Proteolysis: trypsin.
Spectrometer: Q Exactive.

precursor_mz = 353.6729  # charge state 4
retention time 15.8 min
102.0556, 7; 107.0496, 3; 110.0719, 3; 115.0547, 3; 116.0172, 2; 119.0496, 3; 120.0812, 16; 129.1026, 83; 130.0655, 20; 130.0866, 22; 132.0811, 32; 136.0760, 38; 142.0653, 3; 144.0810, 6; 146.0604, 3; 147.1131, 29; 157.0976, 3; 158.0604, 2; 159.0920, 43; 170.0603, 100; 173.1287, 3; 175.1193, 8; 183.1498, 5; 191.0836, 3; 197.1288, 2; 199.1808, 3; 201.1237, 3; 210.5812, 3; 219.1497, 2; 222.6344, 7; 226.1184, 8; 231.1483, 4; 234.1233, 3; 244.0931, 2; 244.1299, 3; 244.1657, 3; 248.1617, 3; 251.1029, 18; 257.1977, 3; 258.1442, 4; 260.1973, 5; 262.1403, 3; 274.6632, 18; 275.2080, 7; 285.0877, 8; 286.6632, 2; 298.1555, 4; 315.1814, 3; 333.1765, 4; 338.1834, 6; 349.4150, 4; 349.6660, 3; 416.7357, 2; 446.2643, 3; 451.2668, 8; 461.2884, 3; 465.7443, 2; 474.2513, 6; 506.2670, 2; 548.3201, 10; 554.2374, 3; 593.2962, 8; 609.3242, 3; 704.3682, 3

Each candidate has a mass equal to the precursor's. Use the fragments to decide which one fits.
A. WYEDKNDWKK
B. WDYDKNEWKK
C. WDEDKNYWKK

B, WDYDKNEWKK. The b and y ions that match come to 4 for A, 7 for B and 4 for C.

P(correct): 99%
Labelled peaks: 102.06 -> imm. E | 129.10 -> y_1-H2O | 130.09 -> y_1-NH3 | 136.08 -> imm. Y | 147.11 -> y_1 | 159.09 -> imm. W | 222.63 -> y_3-NH3++ | 231.15 -> y_3++ | 257.20 -> y_2-H2O | 275.21 -> y_2 | 286.66 -> y_4-H2O++ | 349.42 -> precursor-NH3++++ | 349.67 -> precursor-NH3++++ M+1 | 416.74 -> y_6++ | 461.29 -> y_3 | 465.74 -> y_7-NH3++ | 474.25 -> y_7++ | 704.37 -> y_5